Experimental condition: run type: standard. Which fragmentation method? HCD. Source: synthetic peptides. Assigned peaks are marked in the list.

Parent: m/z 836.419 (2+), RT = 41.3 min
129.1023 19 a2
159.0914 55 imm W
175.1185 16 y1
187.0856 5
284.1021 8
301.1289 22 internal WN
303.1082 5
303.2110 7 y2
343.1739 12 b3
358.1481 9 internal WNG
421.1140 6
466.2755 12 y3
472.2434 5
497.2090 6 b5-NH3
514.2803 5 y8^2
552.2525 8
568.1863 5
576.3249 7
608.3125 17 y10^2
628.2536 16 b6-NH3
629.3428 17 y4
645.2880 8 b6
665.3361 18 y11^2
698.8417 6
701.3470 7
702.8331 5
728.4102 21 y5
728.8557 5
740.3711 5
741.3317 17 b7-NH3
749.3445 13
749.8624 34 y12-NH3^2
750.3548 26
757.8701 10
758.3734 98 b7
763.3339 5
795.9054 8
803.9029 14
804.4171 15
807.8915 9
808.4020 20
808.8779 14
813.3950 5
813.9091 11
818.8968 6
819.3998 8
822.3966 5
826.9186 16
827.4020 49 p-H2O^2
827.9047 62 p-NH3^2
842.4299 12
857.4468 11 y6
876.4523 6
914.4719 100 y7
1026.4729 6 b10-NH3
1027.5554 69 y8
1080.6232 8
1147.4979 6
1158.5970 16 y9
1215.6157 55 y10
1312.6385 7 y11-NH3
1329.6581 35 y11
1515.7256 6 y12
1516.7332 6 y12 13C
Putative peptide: GVWNGMIGEVYYKR 99%
PTMs: none; Formula: C77H114N20O20S; Theoretical neutral mass: 1670.8239 Da; Observed mass: 1670.823 Da; Residues whose order the peaks leave open: G1-V2